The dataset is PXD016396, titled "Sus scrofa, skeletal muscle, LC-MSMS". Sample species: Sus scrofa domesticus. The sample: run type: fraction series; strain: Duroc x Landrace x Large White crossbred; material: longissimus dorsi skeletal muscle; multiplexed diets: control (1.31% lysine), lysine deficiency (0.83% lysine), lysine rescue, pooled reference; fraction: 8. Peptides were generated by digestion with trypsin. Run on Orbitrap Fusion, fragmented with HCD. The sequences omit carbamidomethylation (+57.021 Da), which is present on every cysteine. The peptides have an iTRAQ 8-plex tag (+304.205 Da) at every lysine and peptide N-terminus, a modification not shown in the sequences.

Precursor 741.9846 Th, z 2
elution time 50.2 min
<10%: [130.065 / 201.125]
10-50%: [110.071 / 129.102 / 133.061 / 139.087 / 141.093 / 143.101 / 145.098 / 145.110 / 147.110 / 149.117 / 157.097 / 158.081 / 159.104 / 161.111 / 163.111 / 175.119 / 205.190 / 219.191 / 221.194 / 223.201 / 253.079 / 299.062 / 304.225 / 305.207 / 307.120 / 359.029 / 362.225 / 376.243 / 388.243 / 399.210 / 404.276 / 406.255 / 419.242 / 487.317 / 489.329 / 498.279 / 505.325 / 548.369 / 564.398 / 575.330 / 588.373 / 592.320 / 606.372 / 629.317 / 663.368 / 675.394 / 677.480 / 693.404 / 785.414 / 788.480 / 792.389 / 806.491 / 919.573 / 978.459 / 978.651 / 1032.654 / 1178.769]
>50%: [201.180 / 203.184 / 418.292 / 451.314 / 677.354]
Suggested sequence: TVTSLIIK 0.99
Modified residues: only the fixed ones
Mass error: -6.5 ppm
Matched intensity: 25%
Bonds covered: 7 of 7
Neutral mass: 1481.955 Da
Stretches of unproven order: none
Matched peaks: {"451.31": "y1 +K", "564.40": "y2 +I", "677.48": "y3 +I", "978.65": "y6 +TSL", "406.26": "b1 +T", "505.33": "b2 +V", "606.37": "b3 +T", "693.40": "b4 +S", "806.49": "b5 +L", "919.57": "b6 +I", "1032.65": "b7 +I", "487.32": "b2-H2O", "675.39": "b4-H2O", "788.48": "b5-H2O"}